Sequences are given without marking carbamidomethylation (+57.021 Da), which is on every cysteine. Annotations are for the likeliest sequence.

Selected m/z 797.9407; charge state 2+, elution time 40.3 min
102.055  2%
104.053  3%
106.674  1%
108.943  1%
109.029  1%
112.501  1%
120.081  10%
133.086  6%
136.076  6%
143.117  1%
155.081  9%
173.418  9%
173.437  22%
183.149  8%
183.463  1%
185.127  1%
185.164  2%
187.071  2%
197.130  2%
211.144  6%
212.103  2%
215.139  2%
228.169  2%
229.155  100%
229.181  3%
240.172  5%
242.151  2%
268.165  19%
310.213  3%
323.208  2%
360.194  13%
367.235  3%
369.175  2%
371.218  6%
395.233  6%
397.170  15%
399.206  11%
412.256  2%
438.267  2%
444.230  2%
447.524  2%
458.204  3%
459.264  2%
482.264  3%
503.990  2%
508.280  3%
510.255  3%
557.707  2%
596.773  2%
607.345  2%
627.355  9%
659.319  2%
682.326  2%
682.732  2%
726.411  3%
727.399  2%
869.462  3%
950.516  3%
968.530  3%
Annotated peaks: y2 (229.155), y3 (360.194), y6 (627.355), b2 (242.151), b4 (412.256), b6 (659.319), b8 (869.462), b9 (968.530), y2-H2O (211.144), b4-NH3 (395.233), b5-NH3 (482.264), b9-H2O (950.516), internal-PG (155.081), internal-VP (197.130), internal-PGI (268.165), internal-PIV (310.213), internal-IVPG (367.235), internal-PGIM (399.206), internal-ISCP (458.204), Imm-M (104.053)
Proposed sequence: QIGISCPIVPGIMPI 0.99
Formula: C72H123N17O19S2; Precursor mass error: +2.9 ppm; Residues the ladder does not order: Q1-I2, G3-I4, S5-C6, P7-I8, P10-I12, P14-I15

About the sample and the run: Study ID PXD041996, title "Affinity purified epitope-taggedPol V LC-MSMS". Taxonomy: Arabidopsis thaliana. Conditions of this sample: strain: T87 cell line; material: cultured cells; genotype: stably expressing 3xFLAG-10xHis-NRPE1 and GFP; extract: anti-FLAG affinity purified Pol V complex; medium: JPL3 medium. Peptides were generated by digestion with trypsin. Instrument = Q Exactive; fragmentation = HCD.